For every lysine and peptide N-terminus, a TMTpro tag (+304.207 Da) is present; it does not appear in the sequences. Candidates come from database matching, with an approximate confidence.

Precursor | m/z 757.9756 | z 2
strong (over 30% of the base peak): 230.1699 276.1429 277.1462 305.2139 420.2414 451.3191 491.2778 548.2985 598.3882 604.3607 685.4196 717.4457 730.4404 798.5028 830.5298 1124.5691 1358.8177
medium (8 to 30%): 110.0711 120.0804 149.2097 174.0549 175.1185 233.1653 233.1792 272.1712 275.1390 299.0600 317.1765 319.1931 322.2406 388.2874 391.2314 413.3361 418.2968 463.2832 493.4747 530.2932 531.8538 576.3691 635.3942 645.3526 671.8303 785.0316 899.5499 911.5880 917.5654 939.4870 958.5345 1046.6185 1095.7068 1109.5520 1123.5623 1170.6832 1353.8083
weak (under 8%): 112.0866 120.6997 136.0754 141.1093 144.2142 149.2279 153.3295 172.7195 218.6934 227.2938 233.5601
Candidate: DALLLSFK
P(correct): 0.99
Formula: C59[13C]14H121N11[15N]4O18 | Explained intensity: 49% | Backbone bonds with an ion: 7 of 7 | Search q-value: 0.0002 | Protein match: Cleavage and polyadenylation specificity factor subunit 1 (Cpsf1, Q9EPU4)
Peak assignments:
120.0804 imm F
305.2139 cleaved tag
420.2414 b1
451.3191 y1
463.2832 a2
491.2778 b2
576.3691 a3
598.3882 y2
604.3607 b3
685.4196 y3
717.4457 b4
798.5028 y4
830.5298 b5
899.5499 b6-18
911.5880 y5
917.5654 b6
1046.6185 b7-18
1095.7068 y7

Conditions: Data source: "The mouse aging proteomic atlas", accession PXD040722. Taxonomy: Mus musculus. Recorded for this sample: strain: C57BL/6J; genotype: wild type; mixed in run: ages 6, 15, 24 and 30 months. Proteins were digested with trypsin. Acquisition instrument: Orbitrap Fusion Lumos.